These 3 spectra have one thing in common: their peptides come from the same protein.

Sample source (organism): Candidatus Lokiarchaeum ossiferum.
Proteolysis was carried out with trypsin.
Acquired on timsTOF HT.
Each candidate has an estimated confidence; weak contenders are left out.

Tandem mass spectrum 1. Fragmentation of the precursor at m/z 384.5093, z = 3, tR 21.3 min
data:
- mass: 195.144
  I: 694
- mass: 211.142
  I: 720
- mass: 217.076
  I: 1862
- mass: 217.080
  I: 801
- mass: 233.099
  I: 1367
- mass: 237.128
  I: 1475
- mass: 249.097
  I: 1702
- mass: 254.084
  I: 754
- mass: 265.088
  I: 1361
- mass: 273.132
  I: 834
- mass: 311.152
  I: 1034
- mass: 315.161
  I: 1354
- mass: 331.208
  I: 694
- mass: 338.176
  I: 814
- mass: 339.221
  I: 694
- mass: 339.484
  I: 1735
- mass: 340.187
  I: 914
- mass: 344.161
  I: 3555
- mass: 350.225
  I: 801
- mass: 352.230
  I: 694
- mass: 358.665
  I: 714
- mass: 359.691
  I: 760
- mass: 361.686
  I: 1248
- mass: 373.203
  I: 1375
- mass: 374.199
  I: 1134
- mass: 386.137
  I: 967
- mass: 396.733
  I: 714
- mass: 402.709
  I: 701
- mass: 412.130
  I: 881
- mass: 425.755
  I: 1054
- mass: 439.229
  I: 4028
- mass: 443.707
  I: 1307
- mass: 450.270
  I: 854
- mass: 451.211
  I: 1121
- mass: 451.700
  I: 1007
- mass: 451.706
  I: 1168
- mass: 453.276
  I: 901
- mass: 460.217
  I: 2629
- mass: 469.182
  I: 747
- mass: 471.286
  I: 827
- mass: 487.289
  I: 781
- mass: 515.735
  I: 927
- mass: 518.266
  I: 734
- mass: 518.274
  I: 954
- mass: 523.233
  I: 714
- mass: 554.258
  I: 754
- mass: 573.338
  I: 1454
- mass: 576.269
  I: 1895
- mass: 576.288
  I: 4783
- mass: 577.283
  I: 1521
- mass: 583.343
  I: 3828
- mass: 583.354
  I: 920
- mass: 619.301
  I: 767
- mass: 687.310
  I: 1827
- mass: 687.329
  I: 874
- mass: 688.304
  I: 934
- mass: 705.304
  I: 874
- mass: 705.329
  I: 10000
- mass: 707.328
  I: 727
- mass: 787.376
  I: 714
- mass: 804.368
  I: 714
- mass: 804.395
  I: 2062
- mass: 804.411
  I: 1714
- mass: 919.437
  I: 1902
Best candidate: MTDVEHYTR
Conf.: 99%
Interpreted peaks:
439.229 y(3)+
576.288 y(4)+
705.329 y(5)+
804.395 y(6)+
402.709 y(6)++
919.437 y(7)+
460.217 y(7)++
233.099 b(2)+
687.329 y(5)-H2O+
688.304 y(5)-NH3+
344.161 y(5)-H2O++
787.376 y(6)-NH3+
451.211 y(7)-H2O++
451.706 y(7)-NH3++

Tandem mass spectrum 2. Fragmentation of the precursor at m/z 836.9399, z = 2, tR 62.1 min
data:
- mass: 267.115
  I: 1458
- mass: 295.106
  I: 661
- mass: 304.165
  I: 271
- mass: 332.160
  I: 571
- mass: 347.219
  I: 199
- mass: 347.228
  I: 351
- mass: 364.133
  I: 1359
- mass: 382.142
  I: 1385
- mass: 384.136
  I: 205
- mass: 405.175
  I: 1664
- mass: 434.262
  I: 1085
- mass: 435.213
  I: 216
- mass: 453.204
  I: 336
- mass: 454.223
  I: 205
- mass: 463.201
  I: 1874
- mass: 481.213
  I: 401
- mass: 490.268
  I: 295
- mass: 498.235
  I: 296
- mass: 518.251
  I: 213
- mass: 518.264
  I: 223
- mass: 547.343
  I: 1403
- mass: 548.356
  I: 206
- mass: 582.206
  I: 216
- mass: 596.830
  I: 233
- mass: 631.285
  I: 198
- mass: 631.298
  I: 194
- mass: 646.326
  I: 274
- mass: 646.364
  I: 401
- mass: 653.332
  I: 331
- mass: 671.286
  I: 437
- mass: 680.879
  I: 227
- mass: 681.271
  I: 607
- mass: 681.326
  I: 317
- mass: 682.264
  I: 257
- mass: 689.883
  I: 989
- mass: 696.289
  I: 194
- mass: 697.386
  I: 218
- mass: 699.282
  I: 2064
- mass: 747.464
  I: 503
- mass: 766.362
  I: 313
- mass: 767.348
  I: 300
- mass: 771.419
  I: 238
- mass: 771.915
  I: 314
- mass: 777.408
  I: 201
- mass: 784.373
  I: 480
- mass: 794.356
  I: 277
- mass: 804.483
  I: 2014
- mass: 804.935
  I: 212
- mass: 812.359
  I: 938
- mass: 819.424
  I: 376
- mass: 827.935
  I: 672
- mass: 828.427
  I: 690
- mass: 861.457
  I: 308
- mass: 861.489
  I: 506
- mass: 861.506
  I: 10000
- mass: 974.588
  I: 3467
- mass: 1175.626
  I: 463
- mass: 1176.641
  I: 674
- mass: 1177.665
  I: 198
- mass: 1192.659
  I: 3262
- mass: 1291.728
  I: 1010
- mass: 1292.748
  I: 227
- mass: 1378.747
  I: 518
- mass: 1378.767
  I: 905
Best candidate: MYSVW(+31.99)IGGSILSSLK
Conf.: 90%
Interpreted peaks:
347.228 y(3)+
434.262 y(4)+
547.343 y(5)+
747.464 y(7)+
804.483 y(8)+
861.506 y(9)+
974.588 y(10)+
1192.659 y(11)+
596.830 y(11)++
1291.728 y(12)+
646.364 y(12)++
1378.767 y(13)+
689.883 y(13)++
771.419 y(14)++
295.106 b(2)+
382.142 b(3)+
481.213 b(4)+
699.282 b(5)+
812.359 b(6)+
1175.626 y(11)-NH3+
680.879 y(13)-H2O++
364.133 b(3)-H2O+
463.201 b(4)-H2O+
681.271 b(5)-H2O+
794.356 b(6)-H2O+
267.115 a(2)+
671.286 a(5)+
784.373 a(6)+
827.935 p-H2O++
828.427 p-NH3++
304.165 W(+31.99)I-CO internal
332.160 W(+31.99)I internal
405.175 SVW(+31.99) internal
518.264 SVW(+31.99)I internal
771.915 y(14)++ isotope

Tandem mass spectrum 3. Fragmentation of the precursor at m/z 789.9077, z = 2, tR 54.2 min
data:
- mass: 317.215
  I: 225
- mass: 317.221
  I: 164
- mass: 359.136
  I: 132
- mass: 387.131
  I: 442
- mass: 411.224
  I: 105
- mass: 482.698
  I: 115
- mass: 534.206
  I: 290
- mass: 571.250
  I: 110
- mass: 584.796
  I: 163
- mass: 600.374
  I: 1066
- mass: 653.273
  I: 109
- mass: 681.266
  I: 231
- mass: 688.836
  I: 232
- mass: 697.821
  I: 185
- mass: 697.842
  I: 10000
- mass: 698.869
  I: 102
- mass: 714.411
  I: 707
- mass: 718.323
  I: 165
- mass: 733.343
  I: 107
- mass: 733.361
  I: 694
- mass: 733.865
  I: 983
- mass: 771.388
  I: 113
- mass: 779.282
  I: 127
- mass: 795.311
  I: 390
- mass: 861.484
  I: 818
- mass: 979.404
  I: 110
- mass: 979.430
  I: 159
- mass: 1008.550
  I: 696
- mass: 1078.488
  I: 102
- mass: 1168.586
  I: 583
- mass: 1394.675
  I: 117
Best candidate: LAPEC(+57.02)FFNPSVIGK
Conf.: 99%
Interpreted peaks:
317.215 y(3)+
600.374 y(6)+
714.411 y(7)+
861.484 y(8)+
1008.550 y(9)+
1168.586 y(10)+
584.796 y(10)++
1394.675 y(12)+
697.842 y(12)++
733.361 y(13)++
411.224 b(4)+
571.250 b(5)+
718.323 b(6)+
979.430 b(8)+
688.836 y(12)-H2O++
387.131 PEC(+57.02) internal
534.206 PEC(+57.02)F internal
681.266 PEC(+57.02)FF internal
795.311 PEC(+57.02)FFN internal
733.865 y(13)++ isotope

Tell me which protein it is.
Actin, cytoplasmic 2 (NEF87_003313, A0ABY6HUK8).

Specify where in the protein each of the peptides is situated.
MTDVEHYTR (45-53), LAPECFFNPSVIGK (259-272), MYSVWIGGSILSSLK (339-353).

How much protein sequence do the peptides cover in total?
Coverage = 38/377 residues = 10%.